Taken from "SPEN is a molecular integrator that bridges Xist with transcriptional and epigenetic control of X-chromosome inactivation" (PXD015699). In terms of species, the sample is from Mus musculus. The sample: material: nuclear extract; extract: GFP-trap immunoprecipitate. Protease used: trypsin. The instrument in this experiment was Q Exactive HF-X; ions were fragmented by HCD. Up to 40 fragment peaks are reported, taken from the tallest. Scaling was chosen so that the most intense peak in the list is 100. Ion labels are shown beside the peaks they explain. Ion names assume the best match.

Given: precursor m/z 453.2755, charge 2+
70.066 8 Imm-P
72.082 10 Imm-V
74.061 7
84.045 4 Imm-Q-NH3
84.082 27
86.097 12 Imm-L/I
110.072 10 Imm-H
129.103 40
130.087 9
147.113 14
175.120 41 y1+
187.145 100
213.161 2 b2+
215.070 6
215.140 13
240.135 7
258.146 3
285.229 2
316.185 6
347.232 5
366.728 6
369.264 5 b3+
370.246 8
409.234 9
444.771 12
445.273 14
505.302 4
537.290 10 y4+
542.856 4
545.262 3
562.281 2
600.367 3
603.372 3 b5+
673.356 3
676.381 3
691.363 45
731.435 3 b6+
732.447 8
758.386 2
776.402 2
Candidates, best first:
1. VLRPHQR - 0.90
Modified residues: none
Calculated mass: 904.5355 Da
Share of listed intensity explained: 23%
Bond coverage: 4 of 6
From protein: DNA repair and recombination protein RAD54-like (Rad54l, P70270)
Protein positions: 152-158
Observed mass: 904.536 Da